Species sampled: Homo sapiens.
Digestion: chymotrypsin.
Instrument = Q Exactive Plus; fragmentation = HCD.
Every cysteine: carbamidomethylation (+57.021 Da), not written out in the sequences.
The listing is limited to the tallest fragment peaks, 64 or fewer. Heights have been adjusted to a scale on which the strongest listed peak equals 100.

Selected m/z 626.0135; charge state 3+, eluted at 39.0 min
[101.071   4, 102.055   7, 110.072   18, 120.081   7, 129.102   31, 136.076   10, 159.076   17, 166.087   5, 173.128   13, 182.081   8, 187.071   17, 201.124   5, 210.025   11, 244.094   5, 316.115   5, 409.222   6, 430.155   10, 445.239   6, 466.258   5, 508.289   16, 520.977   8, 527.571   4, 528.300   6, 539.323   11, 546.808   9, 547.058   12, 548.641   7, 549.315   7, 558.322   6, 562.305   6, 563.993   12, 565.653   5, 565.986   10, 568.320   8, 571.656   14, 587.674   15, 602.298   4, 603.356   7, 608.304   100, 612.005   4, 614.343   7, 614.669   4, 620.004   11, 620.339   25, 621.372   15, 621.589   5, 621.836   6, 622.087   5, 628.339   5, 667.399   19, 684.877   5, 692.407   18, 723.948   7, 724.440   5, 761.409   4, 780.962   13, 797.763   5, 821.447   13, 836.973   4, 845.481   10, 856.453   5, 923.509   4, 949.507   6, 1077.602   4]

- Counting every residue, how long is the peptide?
  Number of residues: 16.

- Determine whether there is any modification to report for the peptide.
  Modifications to report: none.

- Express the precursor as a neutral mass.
  Using (m/z − 1.00728) × 3, the mass is 1875.019 Da.

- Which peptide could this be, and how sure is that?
  DAENIKKKQEALVARY (0.99)

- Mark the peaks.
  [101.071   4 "imm(Q)", 102.055   7 "imm(E)", 110.072   18 "unknown", 120.081   7 "unknown", 129.102   31 "unknown", 136.076   10 "imm(Y)", 159.076   17 "a2", 166.087   5 "unknown", 173.128   13 "unknown", 182.081   8 "y1", 187.071   17 "b2", 201.124   5 "unknown", 210.025   11 "unknown", 244.094   5 "unknown", 316.115   5 "b3", 409.222   6 "y3", 430.155   10 "b4", 445.239   6 "unknown", 466.258   5 "y8-H2O++", 508.289   16 "y4", 520.977   8 "y13+++", 527.571   4 "unknown", 528.300   6 "b9++", 539.323   11 "unknown", 546.808   9 "unknown", 547.058   12 "unknown", 548.641   7 "unknown", 549.315   7 "unknown", 558.322   6 "unknown", 562.305   6 "unknown", 563.993   12 "y14+++", 565.653   5 "unknown", 565.986   10 "unknown", 568.320   8 "unknown", 571.656   14 "unknown", 587.674   15 "y15+++", 602.298   4 "unknown", 603.356   7 "y10++", 608.304   100 "unknown", 612.005   4 "unknown", 614.343   7 "unknown", 614.669   4 "unknown", 620.004   11 "p-H2O+++", 620.339   25 "p-NH3+++", 621.372   15 "y5", 621.589   5 "unknown", 621.836   6 "unknown", 622.087   5 "unknown", 628.339   5 "b11++", 667.399   19 "y11++", 684.877   5 "b12++", 692.407   18 "y6", 723.948   7 "y12++", 724.440   5 "unknown", 761.409   4 "b14-NH3++", 780.962   13 "y13++", 797.763   5 "unknown", 821.447   13 "y7", 836.973   4 "y14-NH3++", 845.481   10 "y14++", 856.453   5 "unknown", 923.509   4 "unknown", 949.507   6 "y8", 1077.602   4 "y9"]